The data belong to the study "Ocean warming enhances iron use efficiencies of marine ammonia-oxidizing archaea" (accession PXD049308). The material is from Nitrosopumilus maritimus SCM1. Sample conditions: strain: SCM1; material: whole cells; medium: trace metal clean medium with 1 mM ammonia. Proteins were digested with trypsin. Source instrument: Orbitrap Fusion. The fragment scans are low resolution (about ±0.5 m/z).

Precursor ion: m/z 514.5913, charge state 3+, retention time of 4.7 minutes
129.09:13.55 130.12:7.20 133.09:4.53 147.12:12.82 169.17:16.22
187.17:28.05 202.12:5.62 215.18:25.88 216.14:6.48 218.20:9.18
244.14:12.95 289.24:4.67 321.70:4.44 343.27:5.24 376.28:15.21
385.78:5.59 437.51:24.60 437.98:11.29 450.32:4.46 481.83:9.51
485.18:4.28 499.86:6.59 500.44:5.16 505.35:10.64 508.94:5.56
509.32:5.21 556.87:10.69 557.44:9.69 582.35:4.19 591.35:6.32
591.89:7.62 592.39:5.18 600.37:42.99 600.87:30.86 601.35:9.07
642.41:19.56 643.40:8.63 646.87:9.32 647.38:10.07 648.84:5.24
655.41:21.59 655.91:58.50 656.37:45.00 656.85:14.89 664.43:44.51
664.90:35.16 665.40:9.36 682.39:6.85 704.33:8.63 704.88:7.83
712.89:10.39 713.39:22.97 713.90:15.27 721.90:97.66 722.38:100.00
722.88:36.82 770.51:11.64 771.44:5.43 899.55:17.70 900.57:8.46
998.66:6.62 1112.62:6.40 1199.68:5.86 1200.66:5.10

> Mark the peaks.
{"y1 +K": 147.12, "y2 +A": 218.20, "y3 +A": 289.24, "y4 +S": 376.28, "y5 +E": 505.35, "y6 +H": 642.41, "y6++": 321.70, "y7 +K": 770.51, "y7++": 385.78, "y8 +E": 899.55, "y8++": 450.32, "y9 +V": 998.66, "y9++": 499.86, "y10 +N": 1112.62, "y10++": 556.87, "y11 +S": 1199.68, "y11++": 600.37, "y12++ +Q": 664.43, "y13++ +D": 721.90, "y13+++": 481.83, "b2 +VD": 215.18, "b3 +Q": 343.27, "y1-H2O": 129.09, "y11-H2O++": 591.35, "y12-H2O++": 655.41, "y13-H2O++": 712.89, "a2": 187.17, "y7 isotope": 771.44, "y11 isotope": 1200.66}

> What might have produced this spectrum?
VDQSNVEKHESAAK
ID confidence: 99%

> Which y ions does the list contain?
y1, y2, y3, y4, y5, y6, y7, y8, y9, y10, y11, y12 and y13.